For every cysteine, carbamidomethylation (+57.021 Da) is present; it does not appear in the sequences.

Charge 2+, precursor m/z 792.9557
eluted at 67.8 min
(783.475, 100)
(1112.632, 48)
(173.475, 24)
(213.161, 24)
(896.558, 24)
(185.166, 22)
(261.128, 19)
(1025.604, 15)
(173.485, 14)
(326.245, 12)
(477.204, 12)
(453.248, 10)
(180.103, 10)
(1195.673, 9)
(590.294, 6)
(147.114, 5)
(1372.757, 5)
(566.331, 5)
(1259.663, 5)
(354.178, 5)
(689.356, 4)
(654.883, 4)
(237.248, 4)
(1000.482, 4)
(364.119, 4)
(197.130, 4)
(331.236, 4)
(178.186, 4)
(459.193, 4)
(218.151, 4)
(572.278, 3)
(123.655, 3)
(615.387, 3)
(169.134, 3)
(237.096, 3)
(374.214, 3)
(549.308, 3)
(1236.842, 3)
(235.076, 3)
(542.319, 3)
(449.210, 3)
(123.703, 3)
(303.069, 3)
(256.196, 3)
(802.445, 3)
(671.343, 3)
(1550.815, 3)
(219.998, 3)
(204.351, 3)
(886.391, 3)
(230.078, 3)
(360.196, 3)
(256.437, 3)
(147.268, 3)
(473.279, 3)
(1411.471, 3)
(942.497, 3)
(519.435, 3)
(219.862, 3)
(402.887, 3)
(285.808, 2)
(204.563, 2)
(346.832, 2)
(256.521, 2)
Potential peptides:
#1 VILM(+15.99)SEIPANAVLAK, 99%
Mods: oxidation on M4; Formula: C71H125N17O21S; Bond coverage: 10 of 14; Protein match: Phosphoenolpyruvate synthase (DVU_1833, Q72B07); Protein positions: 952-966; Species: Nitratidesulfovibrio vulgaris; Order taken from the database: V1-I2, P8-A9, N10-V12
Peak identities:
  147.11 y1
  185.17 a2
  213.16 b2
  218.15 y2
  235.08 internal M(+15.99)S
  261.13 internal LM(+15.99)
  326.25 b3
  331.24 y3
  354.18 internal PANA
  364.12 internal M(+15.99)SE
  374.21 internal ILM(+15.99)
  453.25 internal PANAV
  473.28 b4
  477.20 internal LM(+15.99)SE
  566.33 internal PANAVL
  615.39 y6
  671.34 b6-H2O
  689.36 b6
  783.48 y8
  802.45 b7
  896.56 y9
  1025.60 y10
  1112.63 y11
  1195.67 y12-CH4SO
  1259.66 y12
  1372.76 y13

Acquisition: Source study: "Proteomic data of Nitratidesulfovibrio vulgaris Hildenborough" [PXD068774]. Sample species: Nitratidesulfovibrio vulgaris str. Hildenborough. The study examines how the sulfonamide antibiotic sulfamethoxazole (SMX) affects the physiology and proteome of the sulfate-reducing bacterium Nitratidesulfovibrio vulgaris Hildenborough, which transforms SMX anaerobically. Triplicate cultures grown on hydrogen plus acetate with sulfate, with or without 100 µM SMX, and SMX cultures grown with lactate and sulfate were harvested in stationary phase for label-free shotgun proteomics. The sample: strain: Hildenborough DSM 644; material: whole cell pellet; treatment: no sulfamethoxazole; dose: 0 µM; medium: hydrogen, acetate, sulfate; time: day 31, late stationary phase; extract: tryptic digest of crude extract. Digested with trypsin. MS/MS on Orbitrap Fusion, fragmentation by HCD.